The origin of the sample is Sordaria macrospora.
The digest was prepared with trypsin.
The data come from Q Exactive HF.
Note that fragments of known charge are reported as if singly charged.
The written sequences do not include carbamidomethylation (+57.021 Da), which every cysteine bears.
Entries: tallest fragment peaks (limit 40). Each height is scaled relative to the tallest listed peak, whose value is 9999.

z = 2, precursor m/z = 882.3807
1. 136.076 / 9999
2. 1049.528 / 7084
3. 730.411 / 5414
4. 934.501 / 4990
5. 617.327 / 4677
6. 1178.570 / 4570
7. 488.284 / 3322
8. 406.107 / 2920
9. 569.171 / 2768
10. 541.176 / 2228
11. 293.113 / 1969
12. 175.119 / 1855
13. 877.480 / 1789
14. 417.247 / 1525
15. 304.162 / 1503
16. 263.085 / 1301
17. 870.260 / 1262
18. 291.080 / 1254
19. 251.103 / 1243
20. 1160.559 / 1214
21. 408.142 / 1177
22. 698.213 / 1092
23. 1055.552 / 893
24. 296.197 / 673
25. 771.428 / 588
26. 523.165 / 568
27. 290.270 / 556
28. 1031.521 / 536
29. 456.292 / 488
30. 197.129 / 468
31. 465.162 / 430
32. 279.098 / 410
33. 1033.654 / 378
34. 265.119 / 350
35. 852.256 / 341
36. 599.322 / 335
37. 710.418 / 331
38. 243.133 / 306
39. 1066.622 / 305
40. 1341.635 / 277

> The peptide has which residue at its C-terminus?
R, that is, arginine.

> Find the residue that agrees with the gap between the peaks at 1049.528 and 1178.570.
Peak-to-peak difference 129.042; matches glutamate (E), residue mass 129.043.

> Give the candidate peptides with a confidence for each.
CFDYEDGFIEALER (very strong)

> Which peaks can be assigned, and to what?
mz,ion
136.08,imm(Y)
175.12,y1
243.13,int IE
251.10,int DY-CO
265.12,int YE-CO
279.10,int DY
293.11,int YE
304.16,y2
408.14,int DYE
417.25,y3
465.16,int YEDG
488.28,y4
523.17,int DYED
599.32,y5-H2O
617.33,y5
730.41,y6
877.48,y7
934.50,y8
1031.52,y9-H2O
1049.53,y9
1160.56,y10-H2O
1178.57,y10
1341.64,y11